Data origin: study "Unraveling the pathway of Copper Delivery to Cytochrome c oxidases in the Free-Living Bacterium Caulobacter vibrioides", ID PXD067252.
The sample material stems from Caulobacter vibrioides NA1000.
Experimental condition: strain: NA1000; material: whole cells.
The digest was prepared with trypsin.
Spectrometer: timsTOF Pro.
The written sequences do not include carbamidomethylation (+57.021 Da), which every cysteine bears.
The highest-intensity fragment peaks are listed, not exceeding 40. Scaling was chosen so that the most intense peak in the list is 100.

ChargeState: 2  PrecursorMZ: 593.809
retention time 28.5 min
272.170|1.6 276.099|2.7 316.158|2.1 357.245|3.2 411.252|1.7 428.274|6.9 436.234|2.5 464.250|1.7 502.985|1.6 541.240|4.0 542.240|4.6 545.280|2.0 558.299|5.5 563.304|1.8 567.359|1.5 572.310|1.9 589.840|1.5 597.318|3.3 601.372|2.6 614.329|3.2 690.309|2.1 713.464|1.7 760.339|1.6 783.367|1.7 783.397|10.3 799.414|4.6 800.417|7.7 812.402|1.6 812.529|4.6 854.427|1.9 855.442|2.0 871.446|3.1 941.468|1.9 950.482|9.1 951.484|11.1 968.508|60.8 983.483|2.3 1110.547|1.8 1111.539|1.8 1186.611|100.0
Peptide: AFPAWADRPR
ID confidence: confident
Molecular formula: C55H79N17O13
Monoisotopic mass: 1185.6043 Da
Share of listed intensity explained: 81%
Bond coverage: 7 of 9
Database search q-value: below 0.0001
From protein: N-succinylglutamate 5-semialdehyde dehydrogenase 2 (astD2, Q9A7W2)
Organism: Caulobacter vibrioides
Observed mass: 1185.603 Da
Order not shown by the fragments: A6-D7, P9-R10
Ion assignments:
m/z 272.170: y2
m/z 411.252: y3-NH3
m/z 428.274: y3
m/z 436.234: y7(2+)
m/z 541.240: int(PAWAD)
m/z 558.299: y9(2+)
m/z 597.318: y5-NH3
m/z 614.329: y5
m/z 783.397: y6-NH3
m/z 800.417: y6
m/z 854.427: y7-NH3
m/z 871.446: y7
m/z 950.482: y8-H2O
m/z 951.484: y8-NH3
m/z 968.508: y8
m/z 1186.611: precursor